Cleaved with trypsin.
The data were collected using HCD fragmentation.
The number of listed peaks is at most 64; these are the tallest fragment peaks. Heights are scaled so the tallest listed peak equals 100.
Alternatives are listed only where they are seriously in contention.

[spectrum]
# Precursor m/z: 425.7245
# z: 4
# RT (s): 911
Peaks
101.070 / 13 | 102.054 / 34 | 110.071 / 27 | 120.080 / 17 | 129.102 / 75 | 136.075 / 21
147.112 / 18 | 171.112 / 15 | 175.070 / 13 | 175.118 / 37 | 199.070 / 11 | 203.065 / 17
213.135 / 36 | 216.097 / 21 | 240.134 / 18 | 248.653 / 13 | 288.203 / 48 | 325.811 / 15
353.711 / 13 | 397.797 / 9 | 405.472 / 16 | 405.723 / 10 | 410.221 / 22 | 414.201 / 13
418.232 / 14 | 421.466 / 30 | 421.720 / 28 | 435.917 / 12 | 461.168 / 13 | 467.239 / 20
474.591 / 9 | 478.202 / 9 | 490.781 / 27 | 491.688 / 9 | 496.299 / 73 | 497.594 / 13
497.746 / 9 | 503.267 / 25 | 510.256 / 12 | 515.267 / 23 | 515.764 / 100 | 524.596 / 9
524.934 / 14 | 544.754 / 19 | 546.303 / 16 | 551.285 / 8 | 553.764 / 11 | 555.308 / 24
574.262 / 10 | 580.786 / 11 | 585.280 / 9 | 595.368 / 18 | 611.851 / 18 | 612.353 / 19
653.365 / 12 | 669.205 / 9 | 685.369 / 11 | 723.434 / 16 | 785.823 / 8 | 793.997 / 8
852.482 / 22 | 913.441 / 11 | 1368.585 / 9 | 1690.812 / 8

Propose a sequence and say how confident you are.
#1 KSDM(ox)LEKEQVAHIR (near certain)

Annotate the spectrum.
[(101.07, "imm(Q)"), (102.05, "imm(E)"), (110.07, "imm(H)"), (175.12, "y1"), (213.14, "y3++"), (248.65, "y4++"), (288.20, "y2"), (414.20, "b4-CH4SO"), (418.23, "y7-NH3++"), (421.47, "precursor-NH3++++"), (421.72, "precursor-NH3++++ isotope"), (461.17, "b4-NH3"), (478.20, "b4"), (490.78, "y8++"), (496.30, "y4"), (524.60, "y13+++"), (524.93, "y13+++ isotope"), (544.75, "b9-NH3++"), (546.30, "y9-H2O++"), (555.31, "y9++"), (574.26, "b5-NH3"), (595.37, "y5"), (611.85, "y10++"), (612.35, "y10++ isotope"), (653.37, "y11-CH4SO++"), (685.37, "y11++"), (723.43, "y6"), (852.48, "y7")]

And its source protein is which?
Serine/threonine-protein kinase 38-like (STK38L, Q9Y2H1), residues 123 to 136.

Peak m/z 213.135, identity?
The identity of the m/z 213.135 peak is y3++: the last 3 residues (HIR), charge 2+.

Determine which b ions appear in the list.
b4.

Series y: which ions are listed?
y1, y2, y3, y4, y5, y6, y7, y8, y9, y10, y11 and y13.